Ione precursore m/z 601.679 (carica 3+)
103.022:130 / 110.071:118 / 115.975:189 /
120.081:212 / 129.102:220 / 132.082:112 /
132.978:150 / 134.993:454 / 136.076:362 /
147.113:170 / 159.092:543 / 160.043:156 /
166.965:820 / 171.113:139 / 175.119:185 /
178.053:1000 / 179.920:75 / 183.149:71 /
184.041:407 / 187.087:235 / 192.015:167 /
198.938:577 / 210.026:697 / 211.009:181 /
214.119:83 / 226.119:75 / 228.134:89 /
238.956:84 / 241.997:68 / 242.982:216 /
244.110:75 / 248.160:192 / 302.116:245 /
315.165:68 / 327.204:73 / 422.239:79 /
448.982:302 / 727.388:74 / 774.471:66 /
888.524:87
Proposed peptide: KVESLTSAVNSLNVLTK (highly likely, 90%)
Chemical formula: C78H139N21O27
Explained intensity: 9%
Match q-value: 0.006
Observed mass: 1802.015 Da
Stretches of unproven order: K1-V9, S11-L15
Identified fragments:
129.102	y1-H2O
248.160	y2
147.113	y1
888.524	y8
727.388	b7-H2O
774.471	y7

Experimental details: For digestion, trypsin was used. Acquisition instrument: Q Exactive HF.